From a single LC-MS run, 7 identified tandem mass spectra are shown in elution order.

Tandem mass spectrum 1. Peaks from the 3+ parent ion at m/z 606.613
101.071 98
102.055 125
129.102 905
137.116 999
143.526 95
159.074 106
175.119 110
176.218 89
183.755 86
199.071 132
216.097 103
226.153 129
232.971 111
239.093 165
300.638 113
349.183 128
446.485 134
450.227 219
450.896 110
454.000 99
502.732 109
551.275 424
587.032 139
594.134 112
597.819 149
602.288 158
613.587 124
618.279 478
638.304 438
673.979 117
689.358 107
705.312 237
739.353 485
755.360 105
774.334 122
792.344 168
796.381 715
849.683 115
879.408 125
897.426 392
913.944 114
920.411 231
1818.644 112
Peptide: SRTGSESSQTGTSTTSSR at M+1
Certainty: 0.90
Elemental formula: C67H117N25O34 | Matched intensity: 52%
Fragment matches: imm Q (101.071); imm E (102.055); internal TG (159.074); y1 (175.119); internal SQ (216.097); b6-H2O 2+ (300.638); y3 (349.183); y4 (450.227); y5 (551.275); b6 (618.279); y6 (638.304); b7 (705.312); y7 (739.353); b8-H2O (774.334); b8 (792.344); y8 (796.381); y9-H2O (879.408); y9 (897.426); b9 (920.411)

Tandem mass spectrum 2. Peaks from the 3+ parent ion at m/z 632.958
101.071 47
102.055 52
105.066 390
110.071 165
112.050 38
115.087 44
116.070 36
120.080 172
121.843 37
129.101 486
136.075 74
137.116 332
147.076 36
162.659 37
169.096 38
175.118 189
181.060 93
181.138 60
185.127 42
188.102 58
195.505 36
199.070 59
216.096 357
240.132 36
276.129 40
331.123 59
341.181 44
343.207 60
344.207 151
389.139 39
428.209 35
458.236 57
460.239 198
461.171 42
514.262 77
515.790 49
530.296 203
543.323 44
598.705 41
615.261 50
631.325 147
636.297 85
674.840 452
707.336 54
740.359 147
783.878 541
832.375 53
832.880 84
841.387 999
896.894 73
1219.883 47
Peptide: SQDSMSSDTARTSPVTAR
Certainty: 0.90
Elemental formula: C73H125N25O32S | Matched intensity: 50%
Fragment matches: imm Q (101.071); y1 (175.118); a2 (188.102); b2-NH3 (199.070); b2 (216.096); b3 (331.123); y10 2+ (530.296); y5 (543.323); y12 2+ (631.325); y13 2+ (674.840); y14 2+ (740.359); y15 2+ (783.878); y16-NH3 2+ (832.880); y16 2+ (841.387)

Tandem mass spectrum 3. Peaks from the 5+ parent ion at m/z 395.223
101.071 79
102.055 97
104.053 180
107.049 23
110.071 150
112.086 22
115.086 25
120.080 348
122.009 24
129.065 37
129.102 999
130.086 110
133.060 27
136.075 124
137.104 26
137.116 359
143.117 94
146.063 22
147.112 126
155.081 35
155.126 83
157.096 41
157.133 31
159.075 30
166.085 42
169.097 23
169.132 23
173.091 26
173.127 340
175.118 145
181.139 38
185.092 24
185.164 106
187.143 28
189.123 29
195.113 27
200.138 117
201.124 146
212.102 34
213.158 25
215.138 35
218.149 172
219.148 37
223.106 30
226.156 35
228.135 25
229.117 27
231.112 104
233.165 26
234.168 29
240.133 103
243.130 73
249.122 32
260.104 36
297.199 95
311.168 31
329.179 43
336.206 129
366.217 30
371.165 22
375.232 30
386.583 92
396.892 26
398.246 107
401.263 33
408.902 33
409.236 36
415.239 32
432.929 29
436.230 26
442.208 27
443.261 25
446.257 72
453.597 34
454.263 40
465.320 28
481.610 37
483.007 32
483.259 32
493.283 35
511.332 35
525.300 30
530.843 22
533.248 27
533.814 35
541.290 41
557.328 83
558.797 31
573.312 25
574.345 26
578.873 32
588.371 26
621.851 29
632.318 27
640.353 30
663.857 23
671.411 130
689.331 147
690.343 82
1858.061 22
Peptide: AKMQASIEKGGSLPKVEAK
Certainty: 0.99
Elemental formula: C85H150N24O27S | Matched intensity: 38%
Fragment matches: imm Q (101.071); imm E (102.055); imm M (104.053); y1-H2O (129.102); y1-NH3 (130.086); y1 (147.112); b2 (200.138); y2-NH3 (201.124); y2 (218.149); y3-H2O (329.179); y6 2+ (336.206); b4-NH3 (442.208); y4 (446.257); internal PKVE (454.263); y14 3+ (481.610); y10 2+ (493.283); internal PKVEA (525.300); y11 2+ (557.328); y5 (574.345); y12 2+ (621.851); y6 (671.411)

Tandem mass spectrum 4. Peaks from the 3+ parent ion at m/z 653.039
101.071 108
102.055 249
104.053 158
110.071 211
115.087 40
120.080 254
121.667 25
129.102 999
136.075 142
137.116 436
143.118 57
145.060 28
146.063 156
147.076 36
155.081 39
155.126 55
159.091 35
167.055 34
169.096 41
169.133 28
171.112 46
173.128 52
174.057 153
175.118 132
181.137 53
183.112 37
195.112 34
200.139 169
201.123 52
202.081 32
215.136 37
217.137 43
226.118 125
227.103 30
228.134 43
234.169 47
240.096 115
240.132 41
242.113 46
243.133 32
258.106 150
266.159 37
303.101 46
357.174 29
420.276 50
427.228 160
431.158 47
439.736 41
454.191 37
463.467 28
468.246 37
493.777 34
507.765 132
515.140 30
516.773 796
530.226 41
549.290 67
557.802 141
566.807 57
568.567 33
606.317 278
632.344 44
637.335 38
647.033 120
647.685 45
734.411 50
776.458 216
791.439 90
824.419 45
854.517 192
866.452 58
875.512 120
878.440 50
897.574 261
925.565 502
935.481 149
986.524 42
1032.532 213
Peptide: LLRAVIMGAPGSGKGTVSSR
Certainty: 0.90
Elemental formula: C83H149N27O25S | Matched intensity: 37%
Fragment matches: imm M (104.053); y1 (175.118); internal GSG (202.081); internal GAP (226.118); internal PGS (242.113); internal PGSGK (427.228); y9 2+ (439.736); y10 2+ (468.246); y11-H2O 2+ (507.765); y11 2+ (516.773); y5 (549.290); y6 (606.317); precursor-H2O 3+ (647.033); y7 (734.411); y8 (791.439); b8 (854.517); b9 (925.565); y10 (935.481); y11 (1032.532)

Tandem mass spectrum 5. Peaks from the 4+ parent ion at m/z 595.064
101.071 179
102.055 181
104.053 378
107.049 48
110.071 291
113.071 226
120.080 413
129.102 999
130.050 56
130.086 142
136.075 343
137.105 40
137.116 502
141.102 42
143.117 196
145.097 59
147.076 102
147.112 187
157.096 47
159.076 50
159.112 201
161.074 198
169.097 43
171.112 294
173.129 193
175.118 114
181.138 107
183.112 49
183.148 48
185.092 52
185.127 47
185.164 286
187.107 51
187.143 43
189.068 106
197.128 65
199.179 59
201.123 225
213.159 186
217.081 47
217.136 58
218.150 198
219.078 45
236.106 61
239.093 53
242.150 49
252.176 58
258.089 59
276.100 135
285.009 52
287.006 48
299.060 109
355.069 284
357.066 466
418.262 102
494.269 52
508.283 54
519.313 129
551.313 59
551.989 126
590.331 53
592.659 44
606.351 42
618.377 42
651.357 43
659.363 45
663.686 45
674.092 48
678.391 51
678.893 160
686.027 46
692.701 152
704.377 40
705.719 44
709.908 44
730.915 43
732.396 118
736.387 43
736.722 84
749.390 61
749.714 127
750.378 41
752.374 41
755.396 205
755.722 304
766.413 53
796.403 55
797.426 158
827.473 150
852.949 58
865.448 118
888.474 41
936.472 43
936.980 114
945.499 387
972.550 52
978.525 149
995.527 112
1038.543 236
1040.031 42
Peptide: IGMSVNAIRKQSTDEEVTSLAK
Certainty: 0.99
Elemental formula: C99H173N29O36S | Matched intensity: 38%
Fragment matches: imm Q (101.071); imm E (102.055); imm M (104.053); y1-H2O (129.102); y1-NH3 (130.086); a2 (143.117); y1 (147.112); b2 (171.112); y2-NH3 (201.123); y2 (218.150); internal GMS-H2O (258.089); internal GMS (276.100); y4 (418.262); y5 (519.313); y16 3+ (592.659); y6 (618.377); y18 3+ (663.686); y19 3+ (692.701); y20 3+ (736.387); y20 3+ 13C (736.722); y21 3+ (755.396); y14 2+ (796.403); y15 2+ (852.949); y16 2+ (888.474); y17-NH3 2+ (936.980); y17 2+ (945.499); y19 2+ (1038.543)

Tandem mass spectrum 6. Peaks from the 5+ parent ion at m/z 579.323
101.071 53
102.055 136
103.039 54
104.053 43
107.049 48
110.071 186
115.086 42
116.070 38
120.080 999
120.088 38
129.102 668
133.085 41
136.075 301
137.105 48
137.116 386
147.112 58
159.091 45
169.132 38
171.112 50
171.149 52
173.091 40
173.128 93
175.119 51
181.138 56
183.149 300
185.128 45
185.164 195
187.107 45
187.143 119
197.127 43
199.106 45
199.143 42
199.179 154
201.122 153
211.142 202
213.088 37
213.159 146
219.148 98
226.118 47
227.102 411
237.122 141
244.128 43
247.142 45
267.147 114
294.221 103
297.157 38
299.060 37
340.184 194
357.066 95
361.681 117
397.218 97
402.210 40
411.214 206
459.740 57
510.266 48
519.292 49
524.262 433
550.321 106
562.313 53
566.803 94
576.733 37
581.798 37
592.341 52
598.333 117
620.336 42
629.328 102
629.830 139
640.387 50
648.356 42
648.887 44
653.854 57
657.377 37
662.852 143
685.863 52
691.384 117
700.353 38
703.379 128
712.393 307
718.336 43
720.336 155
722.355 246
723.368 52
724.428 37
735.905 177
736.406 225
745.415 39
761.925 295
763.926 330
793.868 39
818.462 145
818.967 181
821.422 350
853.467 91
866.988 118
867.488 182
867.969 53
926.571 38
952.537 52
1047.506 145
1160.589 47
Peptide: GHRIEEVPELPLVVEDKVEGYKKTK
Certainty: 0.99
Elemental formula: C130H214N34O40 | Matched intensity: 46%
Fragment matches: imm E (102.055); imm H (110.071); y2-NH3 2+ (116.070); y1-H2O (129.102); imm Y (136.075); y1 (147.112); b5 2+ (297.157); internal PEL (340.184); b6 2+ (361.681); b7-H2O 2+ (402.210); b7 2+ (411.214); b8 2+ (459.740); b9 2+ (524.262); internal PELPL (550.321); y10 2+ (598.333); b11 2+ (629.328); b11 2+ 13C (629.830); y11-H2O 2+ (653.854); y11 2+ (662.852); b12 2+ (685.863); y18 3+ (691.384); y12-H2O 2+ (703.379); y12 2+ (712.393); b6 (722.355); y6 (724.428); y13 2+ (761.925); y14 2+ (818.462); y14 2+ 13C (818.967); b7 (821.422); y7 (853.467); y15 2+ (866.988); y15 2+ 13C (867.488); y8 (952.537); b9 (1047.506); b10 (1160.589)

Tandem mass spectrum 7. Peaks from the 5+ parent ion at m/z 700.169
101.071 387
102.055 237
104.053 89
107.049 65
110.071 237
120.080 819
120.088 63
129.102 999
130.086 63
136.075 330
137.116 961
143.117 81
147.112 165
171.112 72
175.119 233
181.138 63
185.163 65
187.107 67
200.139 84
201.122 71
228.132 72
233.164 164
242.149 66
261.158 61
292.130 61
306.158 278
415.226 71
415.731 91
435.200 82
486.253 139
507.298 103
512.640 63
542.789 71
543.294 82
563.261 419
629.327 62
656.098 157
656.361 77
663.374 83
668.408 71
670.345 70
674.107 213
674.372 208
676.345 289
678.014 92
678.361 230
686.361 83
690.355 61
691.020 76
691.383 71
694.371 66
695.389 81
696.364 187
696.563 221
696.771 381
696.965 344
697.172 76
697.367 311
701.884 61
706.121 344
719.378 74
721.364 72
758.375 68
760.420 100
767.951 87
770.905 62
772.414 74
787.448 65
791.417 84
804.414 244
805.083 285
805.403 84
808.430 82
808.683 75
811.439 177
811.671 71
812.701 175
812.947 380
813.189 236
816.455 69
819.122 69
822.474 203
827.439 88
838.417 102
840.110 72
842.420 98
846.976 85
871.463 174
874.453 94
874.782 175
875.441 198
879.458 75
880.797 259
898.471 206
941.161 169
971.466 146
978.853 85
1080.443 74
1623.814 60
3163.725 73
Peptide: SKREQEVNILKKTLEEEAKTHEAQIQEMR at M+1
Certainty: 0.90
Elemental formula: C147H251N45O51S | Matched intensity: 26%
Fragment matches: imm Q (101.071); imm E (102.055); imm M (104.053); imm H (110.071); y1 (175.119); y2 (306.158); y3 (435.200); b8 2+ (486.253); b9 2+ (542.789); b9 2+ 13C (543.294); y4 (563.261); b5 (629.327); b11 2+ (663.374); y5 (676.345); precursor-H2O 5+ (696.364); precursor-NH3 5+ (696.563); y12 2+ (721.364); b6 (758.375); y6 (804.414); b22 3+ (874.453); b22 3+ 13C (874.782); y7 (875.441); y16 2+ (971.466)

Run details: The sample was prepared from Homo sapiens. Sample conditions: material: cell lysate; method: SILAC, Q Exactive; silac pair: MCF-10A vs MCF-7. The protease used was trypsin. Fragmentation = HCD.